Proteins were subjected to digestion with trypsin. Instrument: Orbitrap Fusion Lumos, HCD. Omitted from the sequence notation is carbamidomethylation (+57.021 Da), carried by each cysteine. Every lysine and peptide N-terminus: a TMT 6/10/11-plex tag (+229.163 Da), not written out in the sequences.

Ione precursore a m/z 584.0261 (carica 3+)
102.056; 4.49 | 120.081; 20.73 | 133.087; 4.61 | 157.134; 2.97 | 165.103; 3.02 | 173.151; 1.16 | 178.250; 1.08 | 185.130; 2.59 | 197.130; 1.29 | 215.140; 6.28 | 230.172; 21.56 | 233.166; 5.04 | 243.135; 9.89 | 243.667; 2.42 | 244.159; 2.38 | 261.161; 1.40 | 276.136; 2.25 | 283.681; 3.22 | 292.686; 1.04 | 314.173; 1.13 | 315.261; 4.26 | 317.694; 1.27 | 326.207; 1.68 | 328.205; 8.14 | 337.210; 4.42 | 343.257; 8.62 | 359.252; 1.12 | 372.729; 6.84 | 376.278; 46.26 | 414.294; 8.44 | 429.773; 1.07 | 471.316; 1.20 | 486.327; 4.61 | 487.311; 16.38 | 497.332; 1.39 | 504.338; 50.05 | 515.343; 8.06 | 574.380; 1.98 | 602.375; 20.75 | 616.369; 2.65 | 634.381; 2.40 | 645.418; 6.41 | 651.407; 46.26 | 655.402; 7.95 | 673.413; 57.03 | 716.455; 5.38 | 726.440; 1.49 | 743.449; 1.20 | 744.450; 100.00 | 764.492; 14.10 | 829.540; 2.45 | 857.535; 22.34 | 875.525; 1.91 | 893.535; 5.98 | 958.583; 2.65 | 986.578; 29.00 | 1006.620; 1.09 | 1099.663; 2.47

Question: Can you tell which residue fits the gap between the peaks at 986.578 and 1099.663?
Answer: A residue mass of 113.084, that of leucine or isoleucine (L/I), matches the observed gap of 113.085.

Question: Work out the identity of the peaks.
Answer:
* 102.056 = Imm-E
* 120.081 = Imm-F
* 157.134 = int(AL-CO)
* 185.130 = int(AL)
* 215.140 = int(LE-CO)
* 230.172 = tag ion
* 233.166 = int(LF-CO)
* 243.135 = int(LE)
* 244.159 = y(2)-NH3++
* 261.161 = int(LF)
* 276.136 = int(FQ)
* 314.173 = int(ALE)
* 315.261 = a(1)
* 317.694 = y(3)-NH3++
* 326.207 = y(3)++
* 343.257 = b(1)
* 359.252 = y(1)-NH3
* 376.278 = y(1)
* 414.294 = b(2)
* 486.327 = y(2)-H2O
* 487.311 = y(2)-NH3
* 497.332 = b(3)-H2O
* 504.338 = y(2)
* 515.343 = b(3)
* 574.380 = a(4)
* 602.375 = b(4)
* 634.381 = y(3)-NH3
* 645.418 = a(5)
* 651.407 = y(3)
* 655.402 = b(5)-H2O
* 673.413 = b(5)
* 716.455 = a(6)
* 726.440 = b(6)-H2O
* 744.450 = b(6)
* 764.492 = y(4)
* 829.540 = a(7)
* 857.535 = b(7)
* 875.525 = y(5)-H2O
* 893.535 = y(5)
* 958.583 = a(8)
* 986.578 = b(8)
* 1006.620 = y(6)
* 1099.663 = b(9)

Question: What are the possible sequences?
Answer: IATSAALELFQK [0.99]

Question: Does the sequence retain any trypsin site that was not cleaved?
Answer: Missed sites: 0.

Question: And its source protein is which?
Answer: Pyruvate kinase (Dhaf_2755, B8FWG8), residues 487 to 498.